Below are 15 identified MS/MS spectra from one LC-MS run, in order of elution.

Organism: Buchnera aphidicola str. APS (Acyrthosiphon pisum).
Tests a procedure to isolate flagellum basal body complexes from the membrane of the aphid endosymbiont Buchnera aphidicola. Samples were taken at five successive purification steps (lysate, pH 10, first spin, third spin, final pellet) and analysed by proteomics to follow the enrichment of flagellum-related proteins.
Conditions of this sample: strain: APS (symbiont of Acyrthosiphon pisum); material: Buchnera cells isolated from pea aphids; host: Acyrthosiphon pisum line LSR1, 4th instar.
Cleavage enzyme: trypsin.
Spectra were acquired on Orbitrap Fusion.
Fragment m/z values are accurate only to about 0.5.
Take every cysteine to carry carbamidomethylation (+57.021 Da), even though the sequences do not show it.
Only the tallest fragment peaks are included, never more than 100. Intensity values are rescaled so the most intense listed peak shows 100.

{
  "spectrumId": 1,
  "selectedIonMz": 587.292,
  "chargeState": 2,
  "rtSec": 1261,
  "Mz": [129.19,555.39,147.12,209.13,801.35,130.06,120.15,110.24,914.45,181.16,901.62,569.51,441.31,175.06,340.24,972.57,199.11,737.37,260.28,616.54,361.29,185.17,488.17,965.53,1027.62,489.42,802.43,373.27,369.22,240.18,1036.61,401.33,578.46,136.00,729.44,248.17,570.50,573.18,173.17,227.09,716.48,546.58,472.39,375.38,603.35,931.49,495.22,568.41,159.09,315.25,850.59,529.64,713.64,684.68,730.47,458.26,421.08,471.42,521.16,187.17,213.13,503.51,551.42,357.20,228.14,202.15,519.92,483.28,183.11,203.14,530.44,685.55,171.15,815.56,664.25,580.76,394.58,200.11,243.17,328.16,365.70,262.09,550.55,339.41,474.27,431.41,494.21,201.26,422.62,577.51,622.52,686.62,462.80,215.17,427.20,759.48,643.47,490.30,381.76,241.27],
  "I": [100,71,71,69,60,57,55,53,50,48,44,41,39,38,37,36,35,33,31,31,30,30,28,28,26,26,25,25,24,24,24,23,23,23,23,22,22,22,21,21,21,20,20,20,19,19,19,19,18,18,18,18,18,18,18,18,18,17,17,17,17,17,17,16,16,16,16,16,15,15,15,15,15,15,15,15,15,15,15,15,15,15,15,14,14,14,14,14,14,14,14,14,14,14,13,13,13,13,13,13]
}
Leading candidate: HAGCM(ox)LDLIK, 0.99
Theoretical neutral mass: 1172.5682 Da
Bonds covered: 6 of 9
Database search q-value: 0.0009
Annotated peaks:
  147.12 y1
  260.28 y2
  373.27 y3
  965.53 y8
  483.28 y8^2+
  1036.61 y9
  209.13 b2
  573.18 b5
  801.35 b7
  914.45 b8
  129.19 y1-18
  243.17 y2-17
  248.17 b3-18
  181.16 a2
  578.46 p-18^2+
  802.43 b7 iso1

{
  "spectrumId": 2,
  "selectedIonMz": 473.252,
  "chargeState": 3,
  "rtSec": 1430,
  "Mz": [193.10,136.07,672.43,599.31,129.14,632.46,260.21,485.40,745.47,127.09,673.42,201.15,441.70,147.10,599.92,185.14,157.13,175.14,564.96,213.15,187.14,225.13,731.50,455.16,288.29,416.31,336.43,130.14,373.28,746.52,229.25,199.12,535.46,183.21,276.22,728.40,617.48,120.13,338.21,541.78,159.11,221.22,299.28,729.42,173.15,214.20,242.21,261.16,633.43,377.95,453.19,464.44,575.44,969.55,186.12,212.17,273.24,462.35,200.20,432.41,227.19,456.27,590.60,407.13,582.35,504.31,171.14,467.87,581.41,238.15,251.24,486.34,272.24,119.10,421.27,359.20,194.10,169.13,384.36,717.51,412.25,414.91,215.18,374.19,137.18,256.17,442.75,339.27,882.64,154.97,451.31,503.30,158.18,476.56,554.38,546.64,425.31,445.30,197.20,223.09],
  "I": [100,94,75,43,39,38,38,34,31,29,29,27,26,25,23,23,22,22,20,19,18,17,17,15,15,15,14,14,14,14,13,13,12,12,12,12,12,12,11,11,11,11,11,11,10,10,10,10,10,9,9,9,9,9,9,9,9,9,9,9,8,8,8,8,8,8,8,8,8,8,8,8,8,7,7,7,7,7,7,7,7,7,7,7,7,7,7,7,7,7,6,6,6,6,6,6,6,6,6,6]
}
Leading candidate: GYDISHLSEIRK, 0.99
Theoretical neutral mass: 1416.7361 Da
Bonds covered: 8 of 11
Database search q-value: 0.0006
Annotated peaks:
  147.10 y1
  416.31 y3
  632.46 y5
  745.47 y6
  373.28 y6^2+
  882.64 y7
  441.70 y7^2+
  969.55 y8
  485.40 y8^2+
  541.78 y9^2+
  599.31 y10^2+
  221.22 b2
  129.14 y1-18
  193.10 a2
  136.07 imm(Y)
  633.43 y5 iso1
  746.52 y6 iso1

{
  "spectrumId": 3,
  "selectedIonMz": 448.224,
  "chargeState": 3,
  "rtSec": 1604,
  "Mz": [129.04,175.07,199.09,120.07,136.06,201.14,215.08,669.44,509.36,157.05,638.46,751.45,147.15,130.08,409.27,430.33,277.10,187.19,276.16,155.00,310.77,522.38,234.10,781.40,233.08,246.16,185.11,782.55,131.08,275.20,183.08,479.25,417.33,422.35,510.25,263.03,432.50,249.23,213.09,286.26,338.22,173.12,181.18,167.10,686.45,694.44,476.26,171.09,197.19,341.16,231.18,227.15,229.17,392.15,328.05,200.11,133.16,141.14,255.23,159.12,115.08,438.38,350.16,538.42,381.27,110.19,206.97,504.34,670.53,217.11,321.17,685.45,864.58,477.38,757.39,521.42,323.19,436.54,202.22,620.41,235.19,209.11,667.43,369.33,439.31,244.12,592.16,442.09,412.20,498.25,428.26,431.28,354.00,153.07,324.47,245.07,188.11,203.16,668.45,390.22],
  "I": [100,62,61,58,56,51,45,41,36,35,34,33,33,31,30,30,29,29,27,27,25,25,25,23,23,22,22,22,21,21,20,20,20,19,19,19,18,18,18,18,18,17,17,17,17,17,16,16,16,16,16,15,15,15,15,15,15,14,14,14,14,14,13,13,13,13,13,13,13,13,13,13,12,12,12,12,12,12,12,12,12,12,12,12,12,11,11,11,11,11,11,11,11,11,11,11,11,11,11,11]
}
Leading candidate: SDM(ox)ELLESFKK, 0.99
Theoretical neutral mass: 1341.6486 Da
Bonds covered: 8 of 10
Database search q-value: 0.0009
Annotated peaks:
  147.15 y1
  275.20 y2
  422.35 y3
  509.36 y4
  638.46 y5
  751.45 y6
  864.58 y7
  350.16 b3
  479.25 b4
  592.16 b5
  129.04 y1-18
  175.07 a2
  120.07 imm(F)

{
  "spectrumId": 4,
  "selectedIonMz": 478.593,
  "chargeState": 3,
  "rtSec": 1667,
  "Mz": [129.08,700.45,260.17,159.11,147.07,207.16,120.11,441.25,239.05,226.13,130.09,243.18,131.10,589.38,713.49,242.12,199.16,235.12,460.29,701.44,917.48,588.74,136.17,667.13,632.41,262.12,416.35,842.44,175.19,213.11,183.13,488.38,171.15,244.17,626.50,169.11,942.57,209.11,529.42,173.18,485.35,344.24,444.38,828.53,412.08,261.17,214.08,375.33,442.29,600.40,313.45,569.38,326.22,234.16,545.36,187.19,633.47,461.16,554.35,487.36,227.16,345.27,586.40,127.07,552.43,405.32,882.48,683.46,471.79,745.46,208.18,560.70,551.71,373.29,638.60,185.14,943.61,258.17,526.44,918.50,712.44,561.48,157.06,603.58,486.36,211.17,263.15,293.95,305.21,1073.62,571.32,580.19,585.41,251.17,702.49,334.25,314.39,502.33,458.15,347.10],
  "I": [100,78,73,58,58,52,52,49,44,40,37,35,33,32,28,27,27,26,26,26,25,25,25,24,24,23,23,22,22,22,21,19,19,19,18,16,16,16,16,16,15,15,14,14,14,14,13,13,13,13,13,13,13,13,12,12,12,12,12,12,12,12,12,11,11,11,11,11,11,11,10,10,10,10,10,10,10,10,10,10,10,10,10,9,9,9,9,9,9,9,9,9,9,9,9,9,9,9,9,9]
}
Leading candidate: TGVSFNKPDIDIK, 0.99
Theoretical neutral mass: 1432.7562 Da
Bonds covered: 12 of 12
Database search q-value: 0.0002
Annotated peaks:
  147.07 y1
  260.17 y2
  375.33 y3
  488.38 y4
  700.45 y6
  828.53 y7
  942.57 y8
  471.79 y8^2+
  545.36 y9^2+
  588.74 y10^2+
  638.60 y11^2+
  667.13 y12^2+
  159.11 b2
  258.17 b3
  416.35 b8^2+
  129.08 y1-18
  120.11 imm(F)
  701.44 y6 iso1
  943.61 y8 iso1

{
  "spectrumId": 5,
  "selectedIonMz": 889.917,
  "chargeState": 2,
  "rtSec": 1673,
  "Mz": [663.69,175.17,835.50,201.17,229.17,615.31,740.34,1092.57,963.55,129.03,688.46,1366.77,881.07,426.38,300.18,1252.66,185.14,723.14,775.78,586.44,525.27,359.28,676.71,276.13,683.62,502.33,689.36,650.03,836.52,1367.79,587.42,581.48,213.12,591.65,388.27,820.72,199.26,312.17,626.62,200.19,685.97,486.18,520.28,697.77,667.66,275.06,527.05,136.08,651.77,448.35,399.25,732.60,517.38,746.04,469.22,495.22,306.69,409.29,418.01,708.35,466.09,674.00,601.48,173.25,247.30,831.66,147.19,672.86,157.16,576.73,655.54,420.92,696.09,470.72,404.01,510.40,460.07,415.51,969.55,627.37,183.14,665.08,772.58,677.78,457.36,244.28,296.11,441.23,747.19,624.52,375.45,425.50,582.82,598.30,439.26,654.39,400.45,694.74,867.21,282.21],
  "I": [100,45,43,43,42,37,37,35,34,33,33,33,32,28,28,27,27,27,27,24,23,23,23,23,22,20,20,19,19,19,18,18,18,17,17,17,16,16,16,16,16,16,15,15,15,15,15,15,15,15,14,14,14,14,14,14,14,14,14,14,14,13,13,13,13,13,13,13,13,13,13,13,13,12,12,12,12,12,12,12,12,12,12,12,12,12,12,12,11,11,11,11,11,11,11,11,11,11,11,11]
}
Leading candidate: EVAINCEQFYVNHR, 0.99
Theoretical neutral mass: 1777.8206 Da
Bonds covered: 12 of 13
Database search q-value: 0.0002
Annotated peaks:
  175.17 y1
  312.17 y2
  426.38 y3
  525.27 y4
  688.46 y5
  835.50 y6
  963.55 y7
  1092.57 y8
  1252.66 y9
  1366.77 y10
  740.34 y11^2+
  229.17 b2
  300.18 b3
  157.16 y1-18
  409.29 y3-17
  282.21 b3-18
  510.40 b5-17
  201.17 a2
  881.07 p-18^2+
  136.08 imm(Y)
  836.52 y6 iso1
  1367.79 y10 iso1

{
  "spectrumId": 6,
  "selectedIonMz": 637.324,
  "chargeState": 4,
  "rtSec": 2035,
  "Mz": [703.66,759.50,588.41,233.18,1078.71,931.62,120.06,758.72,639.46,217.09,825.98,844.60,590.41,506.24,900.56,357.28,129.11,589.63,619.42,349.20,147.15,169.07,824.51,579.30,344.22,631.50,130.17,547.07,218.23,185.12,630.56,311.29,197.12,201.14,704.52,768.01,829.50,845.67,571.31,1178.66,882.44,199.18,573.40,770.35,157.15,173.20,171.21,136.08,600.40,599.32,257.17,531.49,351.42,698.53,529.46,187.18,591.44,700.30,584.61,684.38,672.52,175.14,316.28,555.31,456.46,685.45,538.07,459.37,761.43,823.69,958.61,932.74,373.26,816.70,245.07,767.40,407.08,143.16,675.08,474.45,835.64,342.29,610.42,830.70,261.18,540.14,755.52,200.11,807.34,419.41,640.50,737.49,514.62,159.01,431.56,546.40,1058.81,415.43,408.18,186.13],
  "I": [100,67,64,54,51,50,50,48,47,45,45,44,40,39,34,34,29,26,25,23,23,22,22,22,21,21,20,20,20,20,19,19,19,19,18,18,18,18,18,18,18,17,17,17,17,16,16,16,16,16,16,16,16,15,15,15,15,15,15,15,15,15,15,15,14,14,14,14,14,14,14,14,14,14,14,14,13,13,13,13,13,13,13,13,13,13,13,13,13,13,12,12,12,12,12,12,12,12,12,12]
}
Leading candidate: LSENQEQAIQGAVSGAQHVHLMAK, 0.99
Theoretical neutral mass: 2545.2707 Da
Bonds covered: 13 of 23
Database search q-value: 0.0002
Annotated peaks:
  147.15 y1
  349.20 y3
  599.32 y5
  698.53 y6
  835.64 y7
  1178.66 y11
  639.46 y12^2+
  675.08 y13^2+
  703.66 y14^2+
  767.40 y15^2+
  201.14 b2
  829.50 b7
  900.56 b8
  129.11 y1-18
  555.31 b5-17
  882.44 b8-18
  173.20 a2

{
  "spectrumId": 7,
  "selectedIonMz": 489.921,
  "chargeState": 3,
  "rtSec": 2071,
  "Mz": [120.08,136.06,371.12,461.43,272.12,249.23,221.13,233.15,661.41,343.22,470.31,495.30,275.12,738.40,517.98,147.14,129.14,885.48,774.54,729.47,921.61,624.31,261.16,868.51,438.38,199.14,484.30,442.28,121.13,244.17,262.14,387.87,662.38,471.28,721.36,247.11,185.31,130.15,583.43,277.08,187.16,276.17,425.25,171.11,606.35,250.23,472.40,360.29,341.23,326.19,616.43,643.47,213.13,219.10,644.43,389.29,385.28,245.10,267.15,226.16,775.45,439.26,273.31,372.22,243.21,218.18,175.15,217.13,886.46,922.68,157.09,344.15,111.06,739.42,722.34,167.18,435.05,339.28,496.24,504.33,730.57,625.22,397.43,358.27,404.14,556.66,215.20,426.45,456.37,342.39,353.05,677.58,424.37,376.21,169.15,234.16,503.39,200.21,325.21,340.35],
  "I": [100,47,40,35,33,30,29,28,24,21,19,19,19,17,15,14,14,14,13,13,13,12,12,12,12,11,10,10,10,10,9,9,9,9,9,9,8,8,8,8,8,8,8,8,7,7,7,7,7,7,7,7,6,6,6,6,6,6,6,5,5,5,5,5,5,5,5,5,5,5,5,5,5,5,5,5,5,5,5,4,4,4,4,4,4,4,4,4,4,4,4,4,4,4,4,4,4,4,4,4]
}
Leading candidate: VGDVVIFNEGYGAK, 0.99
Theoretical neutral mass: 1466.7405 Da
Bonds covered: 12 of 13
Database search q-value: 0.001
Annotated peaks:
  147.14 y1
  218.18 y2
  275.12 y3
  438.38 y4
  495.30 y5
  624.31 y6
  738.40 y7
  885.48 y8
  157.09 b2
  272.12 b3
  371.12 b4
  470.31 b5
  583.43 b6
  661.41 b13^2+
  606.35 y6-18
  721.36 y7-17
  244.17 a3
  343.22 a4
  442.28 a5
  129.14 a2 or y1-18
  484.30 p-18^3+
  120.08 imm(F)
  136.06 imm(Y)
  372.22 b4 iso1
  496.24 y5 iso1
  625.22 y6 iso1
  722.34 y7-17 iso1
  739.42 y7 iso1
  886.46 y8 iso1

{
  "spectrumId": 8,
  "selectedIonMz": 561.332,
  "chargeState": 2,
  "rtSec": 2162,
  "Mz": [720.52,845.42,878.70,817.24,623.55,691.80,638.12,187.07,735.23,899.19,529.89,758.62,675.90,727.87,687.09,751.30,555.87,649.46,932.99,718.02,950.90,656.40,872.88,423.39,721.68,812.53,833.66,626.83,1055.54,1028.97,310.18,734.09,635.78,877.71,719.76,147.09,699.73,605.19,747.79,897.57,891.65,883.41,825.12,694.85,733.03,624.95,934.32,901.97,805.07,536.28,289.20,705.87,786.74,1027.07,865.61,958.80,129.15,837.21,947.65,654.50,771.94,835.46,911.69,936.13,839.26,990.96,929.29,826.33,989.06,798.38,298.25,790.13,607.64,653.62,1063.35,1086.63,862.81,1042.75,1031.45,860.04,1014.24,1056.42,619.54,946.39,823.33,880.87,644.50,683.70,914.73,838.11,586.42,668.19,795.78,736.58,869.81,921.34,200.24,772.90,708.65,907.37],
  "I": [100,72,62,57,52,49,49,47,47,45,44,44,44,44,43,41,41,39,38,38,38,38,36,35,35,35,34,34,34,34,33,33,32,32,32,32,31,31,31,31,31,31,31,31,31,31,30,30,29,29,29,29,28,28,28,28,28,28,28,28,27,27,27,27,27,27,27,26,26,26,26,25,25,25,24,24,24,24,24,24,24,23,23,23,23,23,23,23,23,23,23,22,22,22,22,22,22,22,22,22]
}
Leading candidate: SSNIALILYK, 0.90
Theoretical neutral mass: 1120.6492 Da
Bonds covered: 7 of 9
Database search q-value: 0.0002
Annotated peaks:
  310.18 y2
  423.39 y3
  536.28 y4
  649.46 y5
  720.52 y6
  833.66 y7
  947.65 y8
  289.20 b3
  586.42 b6
  812.53 b8
  129.15 y1-18
  147.09 y1 or a2
  721.68 y6 iso1

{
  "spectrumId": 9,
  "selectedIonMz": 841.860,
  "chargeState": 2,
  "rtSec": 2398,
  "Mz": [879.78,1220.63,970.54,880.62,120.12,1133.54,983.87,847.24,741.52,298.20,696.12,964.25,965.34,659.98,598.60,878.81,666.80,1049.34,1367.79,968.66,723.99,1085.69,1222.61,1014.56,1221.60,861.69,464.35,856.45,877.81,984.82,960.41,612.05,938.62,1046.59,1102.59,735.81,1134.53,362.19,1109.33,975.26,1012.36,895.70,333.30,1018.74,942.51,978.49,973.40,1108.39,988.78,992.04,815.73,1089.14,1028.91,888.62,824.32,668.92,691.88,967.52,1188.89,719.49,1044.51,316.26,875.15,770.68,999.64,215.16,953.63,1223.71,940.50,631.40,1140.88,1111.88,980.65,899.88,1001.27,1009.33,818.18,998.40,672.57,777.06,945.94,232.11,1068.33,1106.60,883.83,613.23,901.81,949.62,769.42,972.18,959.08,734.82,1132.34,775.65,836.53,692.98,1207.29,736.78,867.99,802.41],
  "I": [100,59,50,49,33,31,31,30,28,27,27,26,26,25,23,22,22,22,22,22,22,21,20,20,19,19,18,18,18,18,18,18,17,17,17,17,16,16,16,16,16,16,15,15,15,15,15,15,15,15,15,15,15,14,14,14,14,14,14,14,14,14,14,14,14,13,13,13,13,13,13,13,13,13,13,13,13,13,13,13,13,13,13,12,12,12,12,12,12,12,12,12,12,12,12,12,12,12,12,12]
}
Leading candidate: DSIFSYNDNYMTGR, 0.99
Theoretical neutral mass: 1681.7042 Da
Bonds covered: 9 of 13
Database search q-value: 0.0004
Annotated peaks:
  232.11 y2
  333.30 y3
  464.35 y4
  741.52 y6
  856.45 y7
  970.54 y8
  1133.54 y9
  1220.63 y10
  1367.79 y11
  316.26 b3
  942.51 b8
  298.20 b3-18
  120.12 imm(F)
  1134.53 y9 iso1
  1221.60 y10 iso1

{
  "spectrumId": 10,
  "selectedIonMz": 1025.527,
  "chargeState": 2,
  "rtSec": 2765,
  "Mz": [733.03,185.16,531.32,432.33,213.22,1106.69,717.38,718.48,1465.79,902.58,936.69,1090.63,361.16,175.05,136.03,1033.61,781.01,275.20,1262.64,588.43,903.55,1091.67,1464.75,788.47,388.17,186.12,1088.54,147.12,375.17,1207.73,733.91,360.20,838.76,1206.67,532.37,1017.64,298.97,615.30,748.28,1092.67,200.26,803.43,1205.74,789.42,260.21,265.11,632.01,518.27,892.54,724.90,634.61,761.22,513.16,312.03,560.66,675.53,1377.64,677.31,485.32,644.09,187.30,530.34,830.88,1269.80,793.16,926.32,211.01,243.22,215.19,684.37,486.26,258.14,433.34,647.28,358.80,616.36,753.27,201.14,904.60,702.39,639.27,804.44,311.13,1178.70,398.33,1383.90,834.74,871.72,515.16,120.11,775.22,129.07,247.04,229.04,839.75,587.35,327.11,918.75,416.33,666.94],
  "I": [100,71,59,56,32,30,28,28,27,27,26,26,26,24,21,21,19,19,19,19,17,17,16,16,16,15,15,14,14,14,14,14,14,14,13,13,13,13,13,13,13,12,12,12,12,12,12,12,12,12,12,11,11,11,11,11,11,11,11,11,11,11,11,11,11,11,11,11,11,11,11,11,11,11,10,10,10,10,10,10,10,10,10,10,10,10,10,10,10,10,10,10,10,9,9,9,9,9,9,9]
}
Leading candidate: YTLSTTNYGINFSSIIQK, 0.99
Theoretical neutral mass: 2049.0419 Da
Bonds covered: 10 of 17
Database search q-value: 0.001
Annotated peaks:
  147.12 y1
  275.20 y2
  388.17 y3
  588.43 y5
  675.53 y6
  936.69 y8
  1106.69 y10
  1269.80 y11
  1383.90 y12
  265.11 b2
  258.14 y2-17
  247.04 b2-18
  360.20 b3-18
  926.32 b8-18
  639.27 a6
  120.11 imm(F)

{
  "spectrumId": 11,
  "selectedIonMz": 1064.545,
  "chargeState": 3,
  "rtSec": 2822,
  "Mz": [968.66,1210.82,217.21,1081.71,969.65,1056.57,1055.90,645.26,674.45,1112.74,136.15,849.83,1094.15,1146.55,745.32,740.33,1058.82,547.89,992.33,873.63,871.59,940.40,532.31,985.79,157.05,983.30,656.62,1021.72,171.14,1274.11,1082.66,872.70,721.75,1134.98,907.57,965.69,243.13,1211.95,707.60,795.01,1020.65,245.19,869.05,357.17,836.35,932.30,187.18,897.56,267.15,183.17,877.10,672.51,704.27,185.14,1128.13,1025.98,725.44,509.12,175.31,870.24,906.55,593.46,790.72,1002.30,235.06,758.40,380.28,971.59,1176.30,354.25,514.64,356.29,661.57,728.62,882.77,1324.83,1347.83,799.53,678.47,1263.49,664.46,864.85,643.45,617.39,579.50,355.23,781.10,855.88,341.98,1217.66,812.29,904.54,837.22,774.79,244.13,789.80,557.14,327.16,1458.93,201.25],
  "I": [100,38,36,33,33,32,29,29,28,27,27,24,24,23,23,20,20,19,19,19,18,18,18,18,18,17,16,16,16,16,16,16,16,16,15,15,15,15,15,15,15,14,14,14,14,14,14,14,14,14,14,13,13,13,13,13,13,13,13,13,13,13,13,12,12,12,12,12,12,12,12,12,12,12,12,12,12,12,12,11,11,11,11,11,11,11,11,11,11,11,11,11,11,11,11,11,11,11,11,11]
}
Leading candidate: MIETGIKEESAYYESLHELPLIANTIAR, 0.90
Theoretical neutral mass: 3190.6220 Da
Bonds covered: 10 of 27
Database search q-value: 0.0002
Annotated peaks:
  175.31 y1
  871.59 y8
  968.66 y9
  1081.71 y10
  1210.82 y11
  1347.83 y12
  674.45 y12^2+
  1002.30 y17^2+
  245.19 b2
  532.31 b5
  1112.74 b19^2+
  1217.66 b21^2+
  217.21 a2
  617.39 a6
  758.40 y7 or b13^2+
  1274.11 y22^2+ or b22^2+
  1058.82 p-18^3+
  136.15 imm(Y)
  969.65 y9 iso1
  1082.66 y10 iso1
  1211.95 y11 iso1

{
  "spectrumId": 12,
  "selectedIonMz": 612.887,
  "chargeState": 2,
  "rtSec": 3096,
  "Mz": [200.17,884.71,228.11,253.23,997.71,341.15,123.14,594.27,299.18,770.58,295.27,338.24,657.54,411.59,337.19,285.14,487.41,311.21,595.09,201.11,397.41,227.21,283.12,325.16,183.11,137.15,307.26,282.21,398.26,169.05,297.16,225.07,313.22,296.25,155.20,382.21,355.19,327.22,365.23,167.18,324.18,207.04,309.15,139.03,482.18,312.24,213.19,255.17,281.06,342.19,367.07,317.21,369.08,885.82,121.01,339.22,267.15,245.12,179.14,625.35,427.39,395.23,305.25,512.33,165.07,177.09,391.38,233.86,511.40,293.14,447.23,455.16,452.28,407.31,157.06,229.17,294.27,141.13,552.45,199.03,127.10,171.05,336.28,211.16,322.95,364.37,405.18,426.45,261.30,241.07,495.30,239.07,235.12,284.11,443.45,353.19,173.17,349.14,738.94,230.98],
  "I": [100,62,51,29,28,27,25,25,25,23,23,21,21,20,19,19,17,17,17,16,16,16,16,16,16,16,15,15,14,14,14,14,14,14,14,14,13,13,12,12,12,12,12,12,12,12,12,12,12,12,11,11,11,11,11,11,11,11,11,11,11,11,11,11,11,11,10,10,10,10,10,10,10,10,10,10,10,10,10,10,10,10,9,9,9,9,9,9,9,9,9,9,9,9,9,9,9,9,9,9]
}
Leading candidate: NLINIAVNILK, 0.99
Theoretical neutral mass: 1223.7602 Da
Bonds covered: 5 of 10
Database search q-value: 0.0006
Annotated peaks:
  487.41 y4
  657.54 y6
  770.58 y7
  884.71 y8
  997.71 y9
  228.11 b2
  211.16 b2-17
  324.18 b3-17
  200.17 a2
  313.22 a3
  885.82 y8 iso1

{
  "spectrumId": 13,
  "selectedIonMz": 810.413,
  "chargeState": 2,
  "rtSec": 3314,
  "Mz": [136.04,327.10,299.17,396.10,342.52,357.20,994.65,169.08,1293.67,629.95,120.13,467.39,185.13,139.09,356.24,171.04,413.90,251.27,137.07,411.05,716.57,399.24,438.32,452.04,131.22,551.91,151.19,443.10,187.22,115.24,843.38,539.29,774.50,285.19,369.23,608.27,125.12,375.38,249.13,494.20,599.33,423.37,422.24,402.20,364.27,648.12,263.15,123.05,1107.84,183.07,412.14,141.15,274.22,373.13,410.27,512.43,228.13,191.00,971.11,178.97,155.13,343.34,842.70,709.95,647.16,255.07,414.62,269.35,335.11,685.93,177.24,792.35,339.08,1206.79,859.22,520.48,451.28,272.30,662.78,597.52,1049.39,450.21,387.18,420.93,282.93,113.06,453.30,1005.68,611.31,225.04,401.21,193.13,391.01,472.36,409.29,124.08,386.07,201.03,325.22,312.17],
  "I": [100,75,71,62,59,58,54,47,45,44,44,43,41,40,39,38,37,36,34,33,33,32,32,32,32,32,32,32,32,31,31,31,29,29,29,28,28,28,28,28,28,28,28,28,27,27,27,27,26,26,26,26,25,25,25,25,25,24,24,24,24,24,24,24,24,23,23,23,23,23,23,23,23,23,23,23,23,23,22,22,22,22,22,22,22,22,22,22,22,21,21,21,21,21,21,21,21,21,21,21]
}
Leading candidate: YYSVIYDLLDEVK, 0.99
Theoretical neutral mass: 1618.8130 Da
Bonds covered: 5 of 12
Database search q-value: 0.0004
Annotated peaks:
  375.38 y3
  716.57 y6
  994.65 y8
  1206.79 y10
  1293.67 y11
  327.10 b2
  413.90 b3
  228.13 y2-18
  396.10 b3-18
  608.27 b5-18
  299.17 a2
  386.07 a3

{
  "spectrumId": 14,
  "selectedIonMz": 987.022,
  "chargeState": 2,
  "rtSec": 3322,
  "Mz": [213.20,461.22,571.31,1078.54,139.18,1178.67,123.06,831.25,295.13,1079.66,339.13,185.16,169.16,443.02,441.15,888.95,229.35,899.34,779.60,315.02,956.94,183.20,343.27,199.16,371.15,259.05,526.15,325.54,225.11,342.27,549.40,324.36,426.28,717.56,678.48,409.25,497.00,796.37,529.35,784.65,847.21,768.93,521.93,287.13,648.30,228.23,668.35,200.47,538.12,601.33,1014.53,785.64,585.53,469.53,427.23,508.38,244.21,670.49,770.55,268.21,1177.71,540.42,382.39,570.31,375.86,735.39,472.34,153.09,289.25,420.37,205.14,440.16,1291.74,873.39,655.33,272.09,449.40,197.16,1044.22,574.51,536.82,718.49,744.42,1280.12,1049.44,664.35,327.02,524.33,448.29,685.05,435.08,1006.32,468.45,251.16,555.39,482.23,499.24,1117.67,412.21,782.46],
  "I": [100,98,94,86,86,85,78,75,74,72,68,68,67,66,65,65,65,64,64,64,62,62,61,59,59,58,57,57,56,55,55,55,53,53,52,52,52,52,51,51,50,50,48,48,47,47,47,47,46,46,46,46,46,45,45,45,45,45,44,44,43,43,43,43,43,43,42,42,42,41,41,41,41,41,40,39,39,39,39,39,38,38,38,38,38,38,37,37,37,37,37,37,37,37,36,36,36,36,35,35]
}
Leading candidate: INNLDLIVSCIQESINK, 0.90
Theoretical neutral mass: 1972.0299 Da
Bonds covered: 7 of 16
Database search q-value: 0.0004
Annotated peaks:
  461.22 y4
  831.25 y7
  1078.54 y9
  1177.71 y10
  228.23 b2
  342.27 b3
  570.31 b5
  796.37 b7
  1079.66 y9 iso1

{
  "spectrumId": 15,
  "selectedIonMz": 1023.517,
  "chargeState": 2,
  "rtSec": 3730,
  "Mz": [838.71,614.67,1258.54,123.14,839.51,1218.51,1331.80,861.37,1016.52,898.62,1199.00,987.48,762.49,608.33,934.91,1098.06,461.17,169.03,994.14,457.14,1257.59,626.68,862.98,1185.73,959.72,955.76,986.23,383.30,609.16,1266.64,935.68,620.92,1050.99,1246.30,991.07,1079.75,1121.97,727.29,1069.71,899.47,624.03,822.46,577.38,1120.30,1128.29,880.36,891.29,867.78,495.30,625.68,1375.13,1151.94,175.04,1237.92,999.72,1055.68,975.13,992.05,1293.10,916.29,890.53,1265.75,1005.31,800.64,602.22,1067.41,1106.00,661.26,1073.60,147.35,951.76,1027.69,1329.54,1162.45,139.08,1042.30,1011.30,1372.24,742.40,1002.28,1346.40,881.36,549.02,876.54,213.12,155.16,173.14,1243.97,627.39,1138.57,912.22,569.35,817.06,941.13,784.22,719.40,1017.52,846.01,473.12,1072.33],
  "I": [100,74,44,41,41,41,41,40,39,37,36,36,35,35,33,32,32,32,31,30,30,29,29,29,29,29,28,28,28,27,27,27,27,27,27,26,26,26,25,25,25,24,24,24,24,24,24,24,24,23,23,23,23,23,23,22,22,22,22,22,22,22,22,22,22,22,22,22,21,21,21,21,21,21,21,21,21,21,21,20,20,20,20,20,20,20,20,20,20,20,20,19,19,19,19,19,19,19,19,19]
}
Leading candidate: DDNQELLDELVTSLSQVK, 0.90
Theoretical neutral mass: 2045.0164 Da
Bonds covered: 9 of 17
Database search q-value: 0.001
Annotated peaks:
  461.17 y4
  661.26 y6
  762.49 y7
  861.37 y8
  1218.51 y11
  1331.80 y12
  473.12 b4
  602.22 b5
  1072.33 b9
  213.12 b2-18
  1266.64 b11-18